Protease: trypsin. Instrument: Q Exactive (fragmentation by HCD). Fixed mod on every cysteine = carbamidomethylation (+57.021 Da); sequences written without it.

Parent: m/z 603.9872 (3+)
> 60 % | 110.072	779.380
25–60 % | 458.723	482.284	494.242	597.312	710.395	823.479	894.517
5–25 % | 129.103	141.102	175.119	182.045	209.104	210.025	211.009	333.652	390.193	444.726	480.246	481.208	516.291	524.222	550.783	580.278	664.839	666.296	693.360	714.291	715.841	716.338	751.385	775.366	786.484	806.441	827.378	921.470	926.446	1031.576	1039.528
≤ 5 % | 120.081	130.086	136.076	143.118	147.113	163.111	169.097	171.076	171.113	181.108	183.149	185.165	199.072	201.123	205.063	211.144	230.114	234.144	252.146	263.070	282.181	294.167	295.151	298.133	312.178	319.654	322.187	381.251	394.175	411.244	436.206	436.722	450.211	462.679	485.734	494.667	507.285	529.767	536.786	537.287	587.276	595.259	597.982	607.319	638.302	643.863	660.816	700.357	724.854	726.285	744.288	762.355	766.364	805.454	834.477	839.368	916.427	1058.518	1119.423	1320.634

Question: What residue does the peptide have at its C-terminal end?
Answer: Residue: arginine (R).

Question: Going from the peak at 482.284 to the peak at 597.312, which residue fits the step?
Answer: The interval measures 115.028 and matches aspartate (D), residue mass 115.027.

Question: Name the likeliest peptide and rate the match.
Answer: HRDDAALHALLDAVHR
Chance of being right: 0.99

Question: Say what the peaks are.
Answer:
110.072: imm H
143.118: AV-CO internal
171.113: AV internal
175.119: y1
181.108: HA-CO internal
209.104: HA internal
294.167: b2
295.151: y2-NH3
298.133: b5²⁺
312.178: y2
322.187: ALH internal
333.652: b6²⁺
390.193: b7²⁺
411.244: y3
450.211: b8-NH3²⁺
458.723: b8²⁺
482.284: y4
494.242: b9²⁺
507.285: y9-H2O²⁺
516.291: y9²⁺
524.222: b4
550.783: b10²⁺
580.278: y5-NH3
595.259: b5
597.312: y5
597.982: parent-H2O³⁺
638.302: a6
664.839: b12²⁺
666.296: b6
700.357: b13²⁺
710.395: y6
751.385: a7
762.355: b7-NH3
779.380: b7
823.479: y7
894.517: y8
1031.576: y9
Likely interfering peptide: DM[+15.9949]TQFDHDIIVSCSK [z=3] - y1 147.113, y2 234.144, b2 263.070, y3 394.175, y4 481.208, y6 693.360, y7 806.441, y8 921.470, y11 1320.634